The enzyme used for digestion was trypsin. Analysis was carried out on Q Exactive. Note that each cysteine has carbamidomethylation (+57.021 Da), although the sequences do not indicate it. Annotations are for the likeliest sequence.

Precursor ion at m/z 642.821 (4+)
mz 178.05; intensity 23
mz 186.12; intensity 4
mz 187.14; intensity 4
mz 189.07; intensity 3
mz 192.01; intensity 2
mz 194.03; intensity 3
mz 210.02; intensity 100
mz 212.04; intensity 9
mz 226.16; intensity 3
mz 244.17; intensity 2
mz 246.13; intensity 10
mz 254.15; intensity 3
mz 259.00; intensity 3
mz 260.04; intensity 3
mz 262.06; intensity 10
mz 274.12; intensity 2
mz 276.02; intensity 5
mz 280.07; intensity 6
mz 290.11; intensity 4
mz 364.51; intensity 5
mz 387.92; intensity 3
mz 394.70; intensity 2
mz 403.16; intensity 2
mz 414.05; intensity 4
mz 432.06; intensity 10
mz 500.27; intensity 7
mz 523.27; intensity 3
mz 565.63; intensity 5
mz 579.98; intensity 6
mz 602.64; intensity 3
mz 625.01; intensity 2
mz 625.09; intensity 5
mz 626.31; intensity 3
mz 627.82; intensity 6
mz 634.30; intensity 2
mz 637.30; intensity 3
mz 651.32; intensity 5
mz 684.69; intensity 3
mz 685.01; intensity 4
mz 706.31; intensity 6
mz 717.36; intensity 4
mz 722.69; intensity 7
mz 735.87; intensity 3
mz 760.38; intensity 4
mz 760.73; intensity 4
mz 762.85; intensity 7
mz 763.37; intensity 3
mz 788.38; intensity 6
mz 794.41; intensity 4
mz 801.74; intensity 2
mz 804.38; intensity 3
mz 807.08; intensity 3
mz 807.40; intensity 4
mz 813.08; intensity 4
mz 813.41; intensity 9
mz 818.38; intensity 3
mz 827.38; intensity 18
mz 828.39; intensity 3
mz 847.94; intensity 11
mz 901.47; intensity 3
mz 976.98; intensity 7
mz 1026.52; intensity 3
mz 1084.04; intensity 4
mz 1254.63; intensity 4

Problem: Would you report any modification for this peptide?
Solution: No reportable modification.

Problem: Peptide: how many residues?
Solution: It has 22 residues.

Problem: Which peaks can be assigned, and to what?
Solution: 523.27 y4; 651.32 y5 +Q; 788.38 y6 +H; 394.70 y6^2; 901.47 y7 +L; 1254.63 y10 +PQQ; 627.82 y10^2; 847.94 y14^2; 565.63 y14^3; 976.98 y16^2 +EE; 1026.52 y17^2 +V; 684.69 y17^3; 722.69 y18^3 +N; 760.38 y19^3 +L; 813.08 y21^3 +GT; 189.07 b2 +MG; 290.11 b3 +T; 634.30 y5-17; 813.41 y21^3 13C

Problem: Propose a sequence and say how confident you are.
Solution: MGTLNVEEPKSQPQQLHQGQYR (0.99)

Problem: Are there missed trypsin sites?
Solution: It contains 1, located after K10.